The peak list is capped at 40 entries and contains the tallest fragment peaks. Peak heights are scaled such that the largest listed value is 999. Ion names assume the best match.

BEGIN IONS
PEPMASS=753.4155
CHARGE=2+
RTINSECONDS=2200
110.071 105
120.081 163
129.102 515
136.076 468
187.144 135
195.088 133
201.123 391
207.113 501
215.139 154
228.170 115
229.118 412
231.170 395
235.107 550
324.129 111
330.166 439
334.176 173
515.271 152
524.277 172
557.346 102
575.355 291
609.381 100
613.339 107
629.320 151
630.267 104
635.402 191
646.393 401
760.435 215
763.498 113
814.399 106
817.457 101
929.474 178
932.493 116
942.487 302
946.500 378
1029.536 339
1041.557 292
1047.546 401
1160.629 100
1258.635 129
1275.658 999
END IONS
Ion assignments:
231.170  y_2
235.107  b_2
334.176  b_3
575.355  b_5
646.393  b_6
760.435  b_7
817.457  b_8
946.500  b_9
1047.546  b_10
524.277  b_10^2
1160.629  b_11
1275.658  b_12
557.346  b_5-H2O
929.474  b_9-NH3
1029.536  b_10-H2O
515.271  b_10-H2O^2
1258.635  b_12-NH3
207.113  a_2
187.144  internal-TL-CO
201.123  internal-LD-CO
215.139  internal-TL
228.170  internal-VK
229.118  internal-LD
330.166  internal-TLD
136.076  imm(Y)
ID: AYVKLANGETLDLV (secure)
Molecular formula: C68H112N16O22; Calculated monoisotopic mass: 1504.8137 Da; Error: +1.8 ppm; Intensity explained: 75%; Bond coverage: 10 of 13; Protein: Large ribosomal subunit protein uL23 (rplW, B2UMT8); Protein positions: 81-94; Order not fixed by the main ion series: A1-Y2, K4-L5, L13-V14

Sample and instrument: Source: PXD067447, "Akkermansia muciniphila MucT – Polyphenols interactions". The specimen is from Akkermansia muciniphila ATCC BAA-835. Protease for the digest: trypsin. Setup: Orbitrap Exploris 480, HCD.